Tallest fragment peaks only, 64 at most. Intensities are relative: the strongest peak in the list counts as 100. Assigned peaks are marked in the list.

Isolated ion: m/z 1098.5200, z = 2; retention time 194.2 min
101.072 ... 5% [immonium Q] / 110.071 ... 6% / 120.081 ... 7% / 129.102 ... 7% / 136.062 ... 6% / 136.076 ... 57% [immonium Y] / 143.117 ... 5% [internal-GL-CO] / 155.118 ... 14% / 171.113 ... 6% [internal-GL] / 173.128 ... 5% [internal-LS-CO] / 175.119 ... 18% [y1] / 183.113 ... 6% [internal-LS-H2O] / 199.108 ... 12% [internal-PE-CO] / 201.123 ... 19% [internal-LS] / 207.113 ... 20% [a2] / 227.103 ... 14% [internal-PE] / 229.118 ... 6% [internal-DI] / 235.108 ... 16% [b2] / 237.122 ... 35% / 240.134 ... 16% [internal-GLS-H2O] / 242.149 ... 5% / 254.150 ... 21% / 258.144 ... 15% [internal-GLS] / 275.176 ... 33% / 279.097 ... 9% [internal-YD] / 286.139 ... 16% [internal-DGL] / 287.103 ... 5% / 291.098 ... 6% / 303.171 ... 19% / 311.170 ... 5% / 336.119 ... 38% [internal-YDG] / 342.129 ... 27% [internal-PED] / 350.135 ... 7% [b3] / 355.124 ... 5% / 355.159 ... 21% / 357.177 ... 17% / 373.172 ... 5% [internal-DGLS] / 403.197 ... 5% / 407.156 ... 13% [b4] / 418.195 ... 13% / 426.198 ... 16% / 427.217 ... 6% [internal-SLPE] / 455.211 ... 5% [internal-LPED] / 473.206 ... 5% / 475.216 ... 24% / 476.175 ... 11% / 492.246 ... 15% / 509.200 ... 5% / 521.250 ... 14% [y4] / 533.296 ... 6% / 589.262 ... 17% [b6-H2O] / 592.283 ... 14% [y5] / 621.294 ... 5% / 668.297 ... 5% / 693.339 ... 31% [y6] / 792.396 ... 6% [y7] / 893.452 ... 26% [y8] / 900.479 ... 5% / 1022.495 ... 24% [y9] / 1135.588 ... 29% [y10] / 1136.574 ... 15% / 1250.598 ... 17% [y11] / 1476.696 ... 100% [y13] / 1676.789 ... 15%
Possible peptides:
1) AYDGLSLPEDIETVTASQMR: 0.90
Modified residues: none
Precursor error: -7.4 ppm
Intensity explained: 64%
Bonds covered: 13 of 19
Species: Homo sapiens
Measured neutral mass: 2195.025 Da

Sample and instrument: This sample is of Homo sapiens origin. Sample details: strain: HUVEC (primary human umbilical vein endothelial cells); material: endothelial cells; treatment: interleukin 1-beta; extract: nuclear protein fraction; method: label-free DDA, Q Exactive. Enzymatic digestion was performed using trypsin. Which fragmentation method? HCD.